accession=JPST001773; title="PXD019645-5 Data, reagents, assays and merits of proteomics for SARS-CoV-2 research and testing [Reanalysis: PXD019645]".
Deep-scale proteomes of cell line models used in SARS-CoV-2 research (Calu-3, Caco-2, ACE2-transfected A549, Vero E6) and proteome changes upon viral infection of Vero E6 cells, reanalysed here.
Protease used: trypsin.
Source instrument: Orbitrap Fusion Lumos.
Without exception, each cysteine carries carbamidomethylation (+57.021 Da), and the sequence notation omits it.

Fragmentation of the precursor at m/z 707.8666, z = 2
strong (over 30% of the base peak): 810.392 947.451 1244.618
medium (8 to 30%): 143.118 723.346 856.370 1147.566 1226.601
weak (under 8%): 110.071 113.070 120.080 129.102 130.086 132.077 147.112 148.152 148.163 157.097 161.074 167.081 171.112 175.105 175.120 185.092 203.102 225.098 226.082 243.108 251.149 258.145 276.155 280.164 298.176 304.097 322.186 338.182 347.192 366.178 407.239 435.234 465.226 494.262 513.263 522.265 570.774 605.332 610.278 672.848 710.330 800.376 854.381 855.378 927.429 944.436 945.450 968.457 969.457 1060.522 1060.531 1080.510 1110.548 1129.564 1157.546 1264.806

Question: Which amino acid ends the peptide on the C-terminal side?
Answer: Arginine (R).

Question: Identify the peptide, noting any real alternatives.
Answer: AVPSLHSLCQFR 99%

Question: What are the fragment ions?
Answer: 110.071 (H immonium); 120.080 (F immonium); 143.118 (a2+); 157.097 (int(PS-CO)); 167.081 (int(PS-H2O)); 171.112 (b2+); 175.120 (y1+); 185.092 (int(PS)); 225.098 (int(HS)); 251.149 (int(LH)); 280.164 (int(PSL-H2O)); 298.176 (int(PSL)); 322.186 (y2+); 338.182 (int(SLH)); 435.234 (int(PSLH)); 465.226 (y7-H2O++); 522.265 (y8-NH3++); 605.332 (b6+); 610.278 (y4+); 810.392 (y6+); 947.451 (y7+); 1060.531 (y8+); 1129.564 (y9-H2O+); 1147.566 (y9+); 1226.601 (y10-H2O+); 1244.618 (y10+)

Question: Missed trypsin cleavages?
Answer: Zero missed sites.

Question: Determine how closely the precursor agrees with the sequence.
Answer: The expected m/z is 707.8666, making the error 0.0 ppm.

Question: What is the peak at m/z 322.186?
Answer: The peak at m/z 322.186 comes from y2+, that is, the last 2 residues (FR), charge 1+.